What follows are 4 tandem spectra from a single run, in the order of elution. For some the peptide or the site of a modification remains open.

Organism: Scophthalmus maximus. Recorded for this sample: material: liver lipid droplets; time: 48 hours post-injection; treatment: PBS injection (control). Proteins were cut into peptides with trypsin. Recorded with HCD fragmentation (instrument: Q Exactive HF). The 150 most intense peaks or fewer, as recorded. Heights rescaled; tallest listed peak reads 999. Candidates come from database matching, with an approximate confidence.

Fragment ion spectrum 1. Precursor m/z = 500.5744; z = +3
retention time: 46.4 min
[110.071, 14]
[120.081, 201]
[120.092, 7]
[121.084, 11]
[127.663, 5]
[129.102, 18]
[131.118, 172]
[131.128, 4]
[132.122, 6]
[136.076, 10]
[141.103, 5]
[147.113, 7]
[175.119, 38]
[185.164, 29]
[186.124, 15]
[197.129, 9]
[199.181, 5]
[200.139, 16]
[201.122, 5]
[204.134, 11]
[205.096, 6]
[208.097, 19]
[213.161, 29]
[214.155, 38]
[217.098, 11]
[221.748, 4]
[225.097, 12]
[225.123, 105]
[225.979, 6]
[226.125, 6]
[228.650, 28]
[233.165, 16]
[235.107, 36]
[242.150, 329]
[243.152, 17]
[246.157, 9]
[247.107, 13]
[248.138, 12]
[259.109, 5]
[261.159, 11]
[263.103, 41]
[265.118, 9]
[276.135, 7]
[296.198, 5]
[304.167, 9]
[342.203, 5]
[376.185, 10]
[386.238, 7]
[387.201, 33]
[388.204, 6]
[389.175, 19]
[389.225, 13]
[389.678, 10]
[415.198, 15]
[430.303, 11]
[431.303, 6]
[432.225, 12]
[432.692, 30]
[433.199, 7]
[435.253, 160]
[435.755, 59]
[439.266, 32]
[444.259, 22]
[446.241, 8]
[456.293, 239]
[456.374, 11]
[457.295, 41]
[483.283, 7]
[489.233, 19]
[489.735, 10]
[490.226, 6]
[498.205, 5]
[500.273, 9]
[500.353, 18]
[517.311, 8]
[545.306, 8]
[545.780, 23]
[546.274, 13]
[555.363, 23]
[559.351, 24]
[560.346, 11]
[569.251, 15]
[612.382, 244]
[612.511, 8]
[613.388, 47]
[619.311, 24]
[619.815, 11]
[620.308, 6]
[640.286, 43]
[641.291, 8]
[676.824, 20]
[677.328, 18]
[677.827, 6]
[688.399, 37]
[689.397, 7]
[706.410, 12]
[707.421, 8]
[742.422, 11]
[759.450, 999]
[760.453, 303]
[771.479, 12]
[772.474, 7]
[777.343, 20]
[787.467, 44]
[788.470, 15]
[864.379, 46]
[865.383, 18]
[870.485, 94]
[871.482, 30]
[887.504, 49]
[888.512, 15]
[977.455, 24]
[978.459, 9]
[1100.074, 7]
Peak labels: imm(H) at 110.07; imm(F) at 120.08; imm(F) isotope at 121.08; imm(Y) at 136.08; y1 at 175.12; a2 at 235.11; b2 at 263.10; y6++ at 389.18; y6++ isotope at 389.68; y7++ at 432.69; y8++ at 489.23; y8++ isotope at 489.74; y3 at 498.21; y9++ at 545.78; y4 at 569.25; y10++ at 619.31; y10++ isotope at 619.82; y5 at 640.29; y5 isotope at 641.29; y11++ at 676.82; y11++ isotope at 677.33; y11++ 2nd isotope at 677.83; y6 at 777.34; y7 at 864.38; y7 isotope at 865.38; y8 at 977.46; y8 isotope at 978.46
Proposed peptide: FDFLLSHAAYC[Carbamidomethyl]R, probability 99%
Calculated monoisotopic mass: 1498.7027 Da | Precursor error: -0.9 ppm | Share of listed intensity explained: 16% | Bonds covered: 10 of 11
Probable second peptide in the scan: IQFGVPLAR (2+), giving b2 at 242.15; y2 at 246.16; b4 at 446.24; y4 at 456.29; b5 at 545.31; y5 at 555.36; y6 at 612.38; y7 at 759.45; y8 at 887.50

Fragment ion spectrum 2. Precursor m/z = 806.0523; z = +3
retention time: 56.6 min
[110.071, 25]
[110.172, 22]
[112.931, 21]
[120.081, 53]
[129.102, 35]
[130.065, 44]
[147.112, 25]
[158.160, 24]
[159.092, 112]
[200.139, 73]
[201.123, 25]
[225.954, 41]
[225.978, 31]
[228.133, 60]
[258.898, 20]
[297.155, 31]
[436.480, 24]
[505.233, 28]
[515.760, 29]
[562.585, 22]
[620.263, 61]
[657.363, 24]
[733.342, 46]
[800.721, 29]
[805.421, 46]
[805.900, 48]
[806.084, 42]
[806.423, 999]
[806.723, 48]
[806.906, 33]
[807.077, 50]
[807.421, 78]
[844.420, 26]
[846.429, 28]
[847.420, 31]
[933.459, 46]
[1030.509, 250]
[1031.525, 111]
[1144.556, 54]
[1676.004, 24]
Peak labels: imm(W) at 159.09; a2 at 200.14; internal-LS at 201.12; b2 at 228.13; b3-H2O at 297.16; y4 at 505.23; y9++ at 515.76; y5 at 620.26; y6 at 733.34; y7 at 846.43; y8 at 933.46; y9 at 1030.51; y10 at 1144.56
Proposed peptide: NLSLQTADENWNPSLLDENSR, probability 90%
Calculated monoisotopic mass: 2415.1302 Da | Precursor error: +2.0 ppm | Share of listed intensity explained: 30% | Bonds covered: 8 of 20

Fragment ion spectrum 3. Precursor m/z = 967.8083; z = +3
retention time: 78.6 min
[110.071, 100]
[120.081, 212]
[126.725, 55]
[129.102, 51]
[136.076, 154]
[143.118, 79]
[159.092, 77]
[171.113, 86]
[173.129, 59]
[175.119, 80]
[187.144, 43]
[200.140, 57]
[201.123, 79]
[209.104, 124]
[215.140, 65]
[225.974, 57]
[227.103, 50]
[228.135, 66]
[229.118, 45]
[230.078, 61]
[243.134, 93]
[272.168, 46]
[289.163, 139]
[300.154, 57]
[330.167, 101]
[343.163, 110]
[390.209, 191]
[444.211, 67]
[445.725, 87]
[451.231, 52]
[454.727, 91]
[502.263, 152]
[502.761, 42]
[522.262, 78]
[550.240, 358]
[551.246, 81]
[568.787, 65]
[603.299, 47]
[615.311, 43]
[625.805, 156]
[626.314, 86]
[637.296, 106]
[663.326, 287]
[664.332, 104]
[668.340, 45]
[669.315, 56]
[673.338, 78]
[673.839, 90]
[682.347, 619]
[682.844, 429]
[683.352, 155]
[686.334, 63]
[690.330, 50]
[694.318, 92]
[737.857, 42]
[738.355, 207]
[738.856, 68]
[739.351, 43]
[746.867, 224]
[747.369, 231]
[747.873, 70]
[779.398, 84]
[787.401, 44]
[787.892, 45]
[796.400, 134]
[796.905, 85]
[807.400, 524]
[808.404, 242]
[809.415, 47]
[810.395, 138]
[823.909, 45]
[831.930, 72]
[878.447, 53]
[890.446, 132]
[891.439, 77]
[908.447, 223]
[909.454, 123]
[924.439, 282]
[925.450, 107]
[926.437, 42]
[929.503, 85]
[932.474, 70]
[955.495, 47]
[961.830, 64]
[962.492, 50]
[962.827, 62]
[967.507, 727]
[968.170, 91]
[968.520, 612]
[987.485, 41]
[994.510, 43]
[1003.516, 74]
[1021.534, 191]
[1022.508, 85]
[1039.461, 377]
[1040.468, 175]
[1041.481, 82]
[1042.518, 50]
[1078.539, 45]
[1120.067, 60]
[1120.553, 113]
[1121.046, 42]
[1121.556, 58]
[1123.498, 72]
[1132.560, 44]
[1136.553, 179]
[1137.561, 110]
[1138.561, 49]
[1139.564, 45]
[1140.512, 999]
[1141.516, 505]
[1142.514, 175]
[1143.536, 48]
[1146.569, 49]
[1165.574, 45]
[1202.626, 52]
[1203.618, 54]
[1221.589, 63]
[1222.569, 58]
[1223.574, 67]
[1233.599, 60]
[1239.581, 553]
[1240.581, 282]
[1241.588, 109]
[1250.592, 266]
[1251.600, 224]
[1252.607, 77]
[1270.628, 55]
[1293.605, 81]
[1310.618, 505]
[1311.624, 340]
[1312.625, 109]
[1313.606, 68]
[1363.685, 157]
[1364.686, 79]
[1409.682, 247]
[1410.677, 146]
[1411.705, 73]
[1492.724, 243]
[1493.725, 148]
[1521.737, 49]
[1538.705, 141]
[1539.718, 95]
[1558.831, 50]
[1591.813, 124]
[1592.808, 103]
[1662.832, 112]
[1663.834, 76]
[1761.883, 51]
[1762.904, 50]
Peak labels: imm(H) at 110.07; imm(F) at 120.08; internal-GI-CO at 143.12; internal-GI at 171.11; internal-VT-CO at 173.13; y1 at 175.12; internal-IT-CO at 187.14; internal-NL-CO at 200.14; internal-VT at 201.12; b2 at 209.10; internal-IT at 215.14; internal-NL at 228.14; internal-LD at 229.12; internal-DN at 230.08; internal-LE at 243.13; y3 at 289.16; internal-EVA at 300.15; internal-TLD at 330.17; internal-LDN at 343.16; y4 at 390.21; internal-TLDN at 444.21; b9-H2O++ at 445.73; b4 at 451.23; b9++ at 454.73; b10-H2O++ at 502.26; b10-H2O++ isotope at 502.76; b5 at 522.26; y5 at 550.24; y5 isotope at 551.25; b11++ at 568.79; b12++ at 625.81; b6 at 637.30; y6 at 663.33; y6 isotope at 664.33; b13-H2O++ at 673.34; b13-NH3++ at 673.84; b13++ at 682.35; b13++ isotope at 682.84; b13++ 2nd isotope at 683.35; b7 at 694.32; b14-H2O++ at 737.86; b14-NH3++ at 738.36; b14-NH3++ isotope at 738.86; b14++ at 746.87; b14++ isotope at 747.37; b14++ 2nd isotope at 747.87; b15-H2O++ at 787.40; b15-NH3++ at 787.89; b15++ at 796.40; b15++ isotope at 796.91; b8 at 807.40; b8 isotope at 808.40; b8 2nd isotope at 809.42; y7 at 810.40; b16++ at 831.93; b9-H2O at 890.45; b9 at 908.45; b9 isotope at 909.45; y8 at 924.44; y8 isotope at 925.45; b10-H2O at 1003.52; b10 at 1021.53; y9 at 1039.46; y9 isotope at 1040.47; y10-NH3 at 1123.50; b11 at 1136.55; b11 isotope at 1137.56; b11 2nd isotope at 1138.56; b11 3rd isotope at 1139.56; y10 at 1140.51; y10 isotope at 1141.52; y10 2nd isotope at 1142.51; y11-NH3 at 1222.57; y11-NH3 isotope at 1223.57; y11 at 1239.58; y11 isotope at 1240.58; y11 2nd isotope at 1241.59; b12 at 1250.59; b12 isotope at 1251.60; b12 2nd isotope at 1252.61; y12-NH3 at 1293.61; y12 at 1310.62; y12 isotope at 1311.62; y12 2nd isotope at 1312.63; b13 at 1363.69; b13 isotope at 1364.69; y13 at 1409.68; y13 isotope at 1410.68; b14 at 1492.72; b14 isotope at 1493.73; b15 at 1591.81; b15 isotope at 1592.81; b16 at 1662.83; b16 isotope at 1663.83; b17 at 1761.88
Proposed peptide: HALEADGITLDNLEVAVTDNFLC[Carbamidomethyl]TGGR, probability 99%
Calculated monoisotopic mass: 2900.3974 Da | Precursor error: +1.9 ppm | Share of listed intensity explained: 77% | Bonds covered: 23 of 26

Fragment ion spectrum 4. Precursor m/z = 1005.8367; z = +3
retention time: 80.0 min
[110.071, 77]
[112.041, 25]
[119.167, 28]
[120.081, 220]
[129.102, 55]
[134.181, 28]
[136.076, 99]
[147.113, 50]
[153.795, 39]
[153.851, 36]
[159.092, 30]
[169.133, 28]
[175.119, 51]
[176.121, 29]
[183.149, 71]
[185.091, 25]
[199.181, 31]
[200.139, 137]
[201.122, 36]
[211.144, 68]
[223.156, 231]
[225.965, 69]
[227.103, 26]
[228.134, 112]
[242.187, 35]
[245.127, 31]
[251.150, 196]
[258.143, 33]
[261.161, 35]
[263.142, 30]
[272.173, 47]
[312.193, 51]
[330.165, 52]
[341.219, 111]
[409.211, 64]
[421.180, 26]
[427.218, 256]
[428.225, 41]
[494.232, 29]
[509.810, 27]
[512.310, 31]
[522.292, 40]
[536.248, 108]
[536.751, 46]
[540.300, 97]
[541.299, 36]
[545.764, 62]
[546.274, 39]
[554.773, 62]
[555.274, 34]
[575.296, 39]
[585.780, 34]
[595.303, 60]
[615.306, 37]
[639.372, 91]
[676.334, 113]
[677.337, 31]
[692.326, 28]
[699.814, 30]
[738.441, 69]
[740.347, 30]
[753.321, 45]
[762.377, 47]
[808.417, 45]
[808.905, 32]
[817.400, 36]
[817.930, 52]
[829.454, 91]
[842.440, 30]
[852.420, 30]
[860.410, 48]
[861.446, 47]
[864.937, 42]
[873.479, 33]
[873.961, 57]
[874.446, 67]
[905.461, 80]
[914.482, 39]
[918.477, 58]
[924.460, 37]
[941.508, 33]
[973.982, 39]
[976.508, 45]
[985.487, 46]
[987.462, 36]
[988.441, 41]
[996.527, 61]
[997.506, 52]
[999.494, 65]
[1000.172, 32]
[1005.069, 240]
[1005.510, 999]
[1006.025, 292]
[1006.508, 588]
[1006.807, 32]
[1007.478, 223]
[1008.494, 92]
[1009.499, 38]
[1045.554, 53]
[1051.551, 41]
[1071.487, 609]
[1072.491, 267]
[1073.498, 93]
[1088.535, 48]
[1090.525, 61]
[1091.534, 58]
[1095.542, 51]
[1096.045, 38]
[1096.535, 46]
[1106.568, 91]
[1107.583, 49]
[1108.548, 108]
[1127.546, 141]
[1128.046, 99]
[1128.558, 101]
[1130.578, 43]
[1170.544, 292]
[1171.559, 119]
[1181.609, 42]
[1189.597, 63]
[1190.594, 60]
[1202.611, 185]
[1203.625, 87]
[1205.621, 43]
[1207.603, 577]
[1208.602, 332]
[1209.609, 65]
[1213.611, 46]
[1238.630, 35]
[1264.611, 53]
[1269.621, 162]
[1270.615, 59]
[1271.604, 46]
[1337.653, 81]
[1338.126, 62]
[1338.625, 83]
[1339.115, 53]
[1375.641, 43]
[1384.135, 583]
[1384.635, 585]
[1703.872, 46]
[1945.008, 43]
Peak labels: imm(F) at 120.08; y1-H2O at 129.10; y1 at 147.11; internal-PL-CO at 183.15; internal-PS at 185.09; b2 at 200.14; internal-VT at 201.12; internal-PL at 211.14; y2-H2O at 258.14; internal-PLT at 312.19; internal-LTD at 330.17; internal-PLTD at 427.22; internal-PLTD isotope at 428.23; y9++ at 536.25; y9++ isotope at 536.75; internal-PLTDL at 540.30; internal-PLTDL isotope at 541.30; b10-H2O++ at 545.76; b10++ at 554.77; b10++ isotope at 555.27; b5 at 575.30; y10++ at 585.78; b11-H2O++ at 595.30; internal-PLTDLV at 639.37; b6 at 676.33; b6 isotope at 677.34; b15-H2O++ at 808.42; b15-NH3++ at 808.91; b15++ at 817.40; b8 at 860.41; b16-H2O++ at 864.94; b16++ at 873.96; b17-H2O++ at 914.48; y18-NH3++ at 996.53; precursor-NH3+++ at 1000.17; b9 at 1007.48; y9 at 1071.49; y9 isotope at 1072.49; y9 2nd isotope at 1073.50; b10-H2O at 1090.53; b10-H2O isotope at 1091.53; b10 at 1108.55; b21++ at 1130.58; y10 at 1170.54; b11-H2O at 1189.60; b11-H2O isotope at 1190.59; y11-CH4SO at 1205.62; b11 at 1207.60; b11 isotope at 1208.60; b11 2nd isotope at 1209.61; y11 at 1269.62; y11 isotope at 1270.62; b18 at 1945.01
Proposed peptide: KAEM[Oxidation]VTPSFTVPLTDLVVPSMVFSM[Oxidation]EK, probability 45%; alternatively KAEM[Oxidation]VTPSFTVPLTDLVVPSM[Oxidation]VFSMEK, probability 45%